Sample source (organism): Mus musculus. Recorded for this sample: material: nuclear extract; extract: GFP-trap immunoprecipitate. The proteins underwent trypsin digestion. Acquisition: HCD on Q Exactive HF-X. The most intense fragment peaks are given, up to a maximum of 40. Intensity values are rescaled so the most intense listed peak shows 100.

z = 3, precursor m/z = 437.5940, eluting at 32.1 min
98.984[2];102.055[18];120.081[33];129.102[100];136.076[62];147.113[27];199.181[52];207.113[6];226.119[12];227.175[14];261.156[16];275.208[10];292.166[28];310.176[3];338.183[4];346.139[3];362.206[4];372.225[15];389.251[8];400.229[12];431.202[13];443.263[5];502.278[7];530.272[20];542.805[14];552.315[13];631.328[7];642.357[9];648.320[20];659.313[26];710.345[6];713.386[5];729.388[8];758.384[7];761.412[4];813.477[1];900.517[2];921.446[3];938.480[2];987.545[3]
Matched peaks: {"y1": 147.113, "y3": 372.225, "y4": 443.263, "y7": 813.477, "y8": 900.517, "y9": 987.545, "y10++": 542.805, "y10+++": 362.206, "b2": 227.175, "y1-H2O": 129.102, "a2": 199.181, "imm(E)": 102.055}
Candidates, best first:
1. ILPSSKELAPQK (firm, 99%)
Modified residues: none
Elemental formula: C59H103N15O18
Monoisotopic mass: 1309.7606 Da
Error: -0.3 ppm
Matched intensity: 42%
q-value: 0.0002
Order not shown by the fragments: K6-L8, P10-Q11